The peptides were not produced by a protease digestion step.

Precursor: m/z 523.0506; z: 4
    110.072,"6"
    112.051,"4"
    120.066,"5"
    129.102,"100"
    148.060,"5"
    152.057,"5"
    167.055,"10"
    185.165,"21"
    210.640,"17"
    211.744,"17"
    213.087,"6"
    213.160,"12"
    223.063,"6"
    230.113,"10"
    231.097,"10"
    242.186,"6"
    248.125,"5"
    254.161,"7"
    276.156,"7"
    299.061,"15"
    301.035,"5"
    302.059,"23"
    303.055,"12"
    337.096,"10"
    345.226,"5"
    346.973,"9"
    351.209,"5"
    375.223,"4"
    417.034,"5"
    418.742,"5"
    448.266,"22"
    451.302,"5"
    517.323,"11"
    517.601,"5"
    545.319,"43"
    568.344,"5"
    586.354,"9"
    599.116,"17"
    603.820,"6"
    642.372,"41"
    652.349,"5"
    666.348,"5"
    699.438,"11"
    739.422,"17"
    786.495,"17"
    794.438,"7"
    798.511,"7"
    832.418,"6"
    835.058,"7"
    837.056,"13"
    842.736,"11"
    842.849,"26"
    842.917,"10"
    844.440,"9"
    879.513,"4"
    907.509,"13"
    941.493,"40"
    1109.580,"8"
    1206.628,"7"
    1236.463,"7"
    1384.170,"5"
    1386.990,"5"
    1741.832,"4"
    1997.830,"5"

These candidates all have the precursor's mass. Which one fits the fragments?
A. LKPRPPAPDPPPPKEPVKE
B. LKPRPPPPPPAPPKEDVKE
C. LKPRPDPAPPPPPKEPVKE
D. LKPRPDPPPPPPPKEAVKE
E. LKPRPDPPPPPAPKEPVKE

LKPRPPPPPPAPPKEDVKE, candidate B. Ion types: b and y; matched: 6 for A, 14 for B, 5 for C, 5 for D and 5 for E.

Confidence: confident
Fragment ions:
- 148.060: y1
- 242.186: b2
- 276.156: y2
- 345.226: b6++
- 375.223: y3
- 448.266: b13+++
- 545.319: int PRPPP
- 603.820: y11++
- 642.372: int PRPPPP
- 652.349: y12++
- 666.348: int PPKEDV
- 786.495: b7
- 844.440: y7
- 907.509: b17++
- 941.493: y8
- 1109.580: y10
- 1206.628: y11